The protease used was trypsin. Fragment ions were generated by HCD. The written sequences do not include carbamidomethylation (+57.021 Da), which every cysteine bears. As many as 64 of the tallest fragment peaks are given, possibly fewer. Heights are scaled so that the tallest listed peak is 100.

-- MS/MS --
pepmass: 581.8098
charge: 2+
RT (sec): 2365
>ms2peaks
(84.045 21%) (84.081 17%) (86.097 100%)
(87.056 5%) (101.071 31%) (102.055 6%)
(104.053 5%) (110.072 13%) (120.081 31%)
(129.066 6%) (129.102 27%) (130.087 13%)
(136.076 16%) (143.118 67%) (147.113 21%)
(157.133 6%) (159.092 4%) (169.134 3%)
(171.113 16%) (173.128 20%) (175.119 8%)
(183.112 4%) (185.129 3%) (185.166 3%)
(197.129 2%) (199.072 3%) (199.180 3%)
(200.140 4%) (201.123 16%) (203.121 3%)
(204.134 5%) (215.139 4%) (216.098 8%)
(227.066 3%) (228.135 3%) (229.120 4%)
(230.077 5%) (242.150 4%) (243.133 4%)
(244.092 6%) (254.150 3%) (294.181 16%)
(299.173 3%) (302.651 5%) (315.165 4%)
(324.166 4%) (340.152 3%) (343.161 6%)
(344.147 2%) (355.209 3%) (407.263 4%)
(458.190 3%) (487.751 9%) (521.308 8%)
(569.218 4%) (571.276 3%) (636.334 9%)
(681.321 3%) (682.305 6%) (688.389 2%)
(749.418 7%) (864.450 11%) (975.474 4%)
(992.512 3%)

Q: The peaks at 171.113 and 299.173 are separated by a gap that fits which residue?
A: That is a gap of 128.060, so it matches glutamine (Q) (residue mass 128.059).

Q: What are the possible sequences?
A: GLQDLDNLFK 99%

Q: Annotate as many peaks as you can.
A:
- 147.113: y1
- 294.181: y2
- 407.263: y3
- 521.308: y4
- 636.334: y5
- 749.418: y6
- 864.450: y7
- 992.512: y8
- 171.113: b2
- 299.173: b3
- 129.102: y1-H2O
- 130.087: y1-NH3
- 975.474: y8-NH3
- 487.751: y8-H2O^2
- 143.118: a2
- 200.140: int NL-CO
- 201.123: int DL-CO
- 216.098: int QD-CO
- 228.135: int NL
- 229.120: int DL
- 230.077: int DN
- 242.150: int LQ
- 244.092: int QD
- 343.161: int LDN
- 344.147: int DLD
- 458.190: int DLDN
- 84.045: immonium Q-NH3
- 84.081: immonium K-NH3
- 86.097: immonium L/I
- 87.056: immonium N
- 101.071: immonium Q
- 120.081: immonium F

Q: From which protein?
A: Cullin 2 (EmuJ_000981400, A0A068YBE4), residues 98 to 107.